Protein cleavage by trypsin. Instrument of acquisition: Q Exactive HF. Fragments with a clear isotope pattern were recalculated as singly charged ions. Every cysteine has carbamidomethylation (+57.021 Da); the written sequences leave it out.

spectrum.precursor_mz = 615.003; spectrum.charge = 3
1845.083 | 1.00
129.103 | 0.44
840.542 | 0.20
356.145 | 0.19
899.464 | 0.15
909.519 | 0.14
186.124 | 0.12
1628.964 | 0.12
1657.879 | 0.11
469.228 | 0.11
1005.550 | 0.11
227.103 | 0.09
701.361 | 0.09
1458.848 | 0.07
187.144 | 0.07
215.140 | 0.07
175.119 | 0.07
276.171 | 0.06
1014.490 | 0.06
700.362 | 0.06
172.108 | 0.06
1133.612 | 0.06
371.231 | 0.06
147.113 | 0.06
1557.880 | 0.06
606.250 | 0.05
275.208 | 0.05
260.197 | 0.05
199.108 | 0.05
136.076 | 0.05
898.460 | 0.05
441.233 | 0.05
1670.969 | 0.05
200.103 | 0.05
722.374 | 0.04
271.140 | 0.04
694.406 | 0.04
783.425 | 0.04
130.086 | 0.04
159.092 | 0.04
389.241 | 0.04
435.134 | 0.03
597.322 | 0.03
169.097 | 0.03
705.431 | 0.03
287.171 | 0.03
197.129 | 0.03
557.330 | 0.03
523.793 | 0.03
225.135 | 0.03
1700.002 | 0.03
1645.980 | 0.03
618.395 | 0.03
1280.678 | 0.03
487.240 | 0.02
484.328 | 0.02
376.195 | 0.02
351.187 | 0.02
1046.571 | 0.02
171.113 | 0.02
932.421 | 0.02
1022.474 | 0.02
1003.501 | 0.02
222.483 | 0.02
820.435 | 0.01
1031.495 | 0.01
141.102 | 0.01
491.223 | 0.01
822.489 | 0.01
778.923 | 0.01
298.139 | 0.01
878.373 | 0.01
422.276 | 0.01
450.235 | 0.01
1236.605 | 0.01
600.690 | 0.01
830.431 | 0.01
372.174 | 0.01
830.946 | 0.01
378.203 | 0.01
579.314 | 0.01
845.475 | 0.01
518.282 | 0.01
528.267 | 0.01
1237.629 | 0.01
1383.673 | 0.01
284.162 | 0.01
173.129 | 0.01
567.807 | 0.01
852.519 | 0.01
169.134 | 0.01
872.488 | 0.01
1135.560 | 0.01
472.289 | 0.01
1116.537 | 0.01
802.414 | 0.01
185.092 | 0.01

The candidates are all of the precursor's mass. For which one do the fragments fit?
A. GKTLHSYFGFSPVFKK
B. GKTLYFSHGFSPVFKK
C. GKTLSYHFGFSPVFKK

B, namely GKTLYFSHGFSPVFKK. Matched b and y ions stand at 11 for A, 15 for B and 12 for C.

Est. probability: 99%
Interpreted peaks:
129.103,y1-H2O
909.519,y8
186.124,b2
1657.879,y14
1133.612,y10
147.113,y1
275.208,y2
136.076,imm Y
722.374,y12^2
130.086,y1-NH3
169.097,b2-NH3
705.431,y6
287.171,b3
523.793,y9^2
618.395,y5
1280.678,y11
1046.571,y9
820.435,y14-H2O^2
778.923,y13^2
422.276,y3